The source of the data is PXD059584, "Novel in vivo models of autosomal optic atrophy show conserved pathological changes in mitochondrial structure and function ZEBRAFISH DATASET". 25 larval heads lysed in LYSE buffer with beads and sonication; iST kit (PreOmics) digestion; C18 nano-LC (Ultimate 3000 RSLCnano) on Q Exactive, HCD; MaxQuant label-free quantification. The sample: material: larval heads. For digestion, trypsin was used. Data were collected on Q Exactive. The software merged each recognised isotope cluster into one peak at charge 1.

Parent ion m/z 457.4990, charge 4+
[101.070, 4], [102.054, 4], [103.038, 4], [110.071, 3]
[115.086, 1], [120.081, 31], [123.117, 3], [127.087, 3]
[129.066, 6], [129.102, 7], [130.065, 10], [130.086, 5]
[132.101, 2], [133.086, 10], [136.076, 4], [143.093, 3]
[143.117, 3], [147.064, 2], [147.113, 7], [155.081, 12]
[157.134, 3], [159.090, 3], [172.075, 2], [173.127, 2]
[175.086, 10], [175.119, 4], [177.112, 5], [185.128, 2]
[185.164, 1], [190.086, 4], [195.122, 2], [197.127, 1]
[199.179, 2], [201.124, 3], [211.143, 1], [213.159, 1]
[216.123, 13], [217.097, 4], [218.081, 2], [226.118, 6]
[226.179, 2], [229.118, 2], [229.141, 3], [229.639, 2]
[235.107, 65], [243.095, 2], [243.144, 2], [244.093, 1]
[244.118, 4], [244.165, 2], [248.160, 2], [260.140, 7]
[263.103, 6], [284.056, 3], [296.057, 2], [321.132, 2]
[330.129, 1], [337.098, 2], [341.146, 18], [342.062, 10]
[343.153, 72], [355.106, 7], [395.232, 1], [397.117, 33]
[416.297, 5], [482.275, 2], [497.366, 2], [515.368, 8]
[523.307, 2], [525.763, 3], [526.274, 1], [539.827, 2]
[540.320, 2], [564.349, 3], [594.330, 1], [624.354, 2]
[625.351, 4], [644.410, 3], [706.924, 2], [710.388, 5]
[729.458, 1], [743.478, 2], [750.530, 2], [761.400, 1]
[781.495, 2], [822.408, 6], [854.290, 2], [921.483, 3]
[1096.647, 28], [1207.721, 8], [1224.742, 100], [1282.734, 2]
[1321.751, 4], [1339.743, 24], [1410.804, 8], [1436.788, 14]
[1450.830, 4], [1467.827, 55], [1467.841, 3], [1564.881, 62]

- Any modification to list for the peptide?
  No modification to report.

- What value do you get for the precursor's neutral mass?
  1825.967 Da = 4 × (m/z − 1.00728).

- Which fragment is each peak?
  147.113 [y1] | 416.297 [y3] | 515.368 [y4] | 644.410 [y5] | 743.478 [y6] | 564.349 [y9++] | 1224.742 [y10] | 1410.804 [y12] | 1467.827 [y13] | 1564.881 [y14] | 263.103 [b2] | 129.102 [y1-H2O] | 130.086 [y1-NH3] | 1207.721 [y10-NH3] | 1321.751 [y11-H2O] | 235.107 [a2] | 101.070 [internal GA-CO] | 127.087 [internal PG-CO] | 129.066 [internal GA] | 155.081 [internal PG] | 185.164 [internal VL-CO] | 201.124 [internal VE-CO] | 211.143 [internal PL] | 213.159 [internal VL] | 226.118 [internal PGA] | 229.118 [internal VE] | 244.093 [internal GAD] | 341.146 [internal PGAD] | 482.275 [internal DPLR] | 710.388 [internal PLRDVE] | 102.054 [imm E] | 120.081 [imm F]

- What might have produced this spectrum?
  DFPGADPLRDVEVLRK
Assignment confidence: 99%
Could also be: none

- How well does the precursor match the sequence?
  The theoretical m/z is 457.4994, which gives an error of -1.0 ppm.

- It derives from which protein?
  Annexin (anxa11b, A0A8M1PC84), residues 176 to 191.

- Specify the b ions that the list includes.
  b2.